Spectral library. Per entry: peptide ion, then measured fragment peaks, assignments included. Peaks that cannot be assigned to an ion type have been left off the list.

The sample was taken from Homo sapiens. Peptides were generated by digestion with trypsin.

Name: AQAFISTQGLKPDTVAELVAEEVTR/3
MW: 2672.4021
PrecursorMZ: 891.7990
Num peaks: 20
375.2286 7 y3
418.2014 7 b4
504.2810 11 y4
618.3314 9 b6
633.3194 19 y5
704.3560 48 y6
803.4188 45 y7
814.9313 9 b16²⁺
847.4269 13 b8
876.4803 7 y16-H2O²⁺
879.4656 10 b17²⁺
916.5112 10 y8
1019.5436 8 y19-H2O²⁺
1045.5488 19 y9
1116.5902 14 y10
1128.5981 11 y21²⁺
1202.1332 15 y22²⁺
1826.9728 10 y17
2143.1255 100 y20
2474.3003 86 y23
Certainty: confident, 99%

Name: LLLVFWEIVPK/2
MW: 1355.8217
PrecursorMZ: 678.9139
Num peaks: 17
227.1730 17 b2
244.1640 24 y2
340.2576 41 b3
342.2008 25 int. EIV
343.2276 9 y3
429.2128 27 int. WEI
456.3134 13 y4
463.1938 16 int. FWE
576.2793 34 int. FWEI
585.3528 14 y5
771.4293 71 y6
901.4968 10 y7-NH3
901.5267 51 b7
918.5050 86 y7
1014.6078 32 b8
1017.5739 92 y8
1130.6602 100 y9
Certainty: confident, 99%